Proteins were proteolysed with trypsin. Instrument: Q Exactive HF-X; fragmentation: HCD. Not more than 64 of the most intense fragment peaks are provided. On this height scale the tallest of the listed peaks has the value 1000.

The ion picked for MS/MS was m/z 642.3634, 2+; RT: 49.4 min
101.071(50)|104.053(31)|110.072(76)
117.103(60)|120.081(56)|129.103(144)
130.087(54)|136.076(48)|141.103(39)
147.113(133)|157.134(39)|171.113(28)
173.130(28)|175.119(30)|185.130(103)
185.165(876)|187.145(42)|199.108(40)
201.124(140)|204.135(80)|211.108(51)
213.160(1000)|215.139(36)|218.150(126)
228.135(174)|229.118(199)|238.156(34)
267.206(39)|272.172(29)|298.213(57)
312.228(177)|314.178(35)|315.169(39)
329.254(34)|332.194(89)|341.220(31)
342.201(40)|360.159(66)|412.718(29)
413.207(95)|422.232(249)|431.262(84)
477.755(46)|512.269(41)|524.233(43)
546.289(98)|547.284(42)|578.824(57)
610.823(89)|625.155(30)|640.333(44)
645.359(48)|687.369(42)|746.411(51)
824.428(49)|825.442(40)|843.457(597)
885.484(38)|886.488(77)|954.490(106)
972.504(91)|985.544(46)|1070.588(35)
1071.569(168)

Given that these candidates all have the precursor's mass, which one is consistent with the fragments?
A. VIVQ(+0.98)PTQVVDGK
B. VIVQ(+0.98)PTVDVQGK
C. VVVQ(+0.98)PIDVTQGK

Option: B; peptide: VIVQ(+0.98)PTVDVQGK.

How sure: 99%
Peaks accounted for: imm(Q) at 101.071, y1-H2O at 129.103, y1-NH3 at 130.087, y1 at 147.113, internal PT-CO at 171.113, internal TV-CO at 173.130, a2 at 185.165, internal PT at 199.108, internal TV at 201.124, y2 at 204.135, b2 at 213.160, internal VQ at 228.135, internal VQ(+0.98) at 229.118, b3 at 312.228, y6-H2O^2 at 314.178, y3-NH3 at 315.169, y3 at 332.194, internal IVQ(+0.98) at 342.201, internal PTVD at 413.207, y8^2 at 422.232, y4 at 431.262, internal PTVDV at 512.269, y5 at 546.289, internal PTVDVQ at 640.333, y6 at 645.359, y7 at 746.411, y8-H2O at 825.442, y8 at 843.457, y9-H2O at 954.490, y9 at 972.504, y10 at 1071.569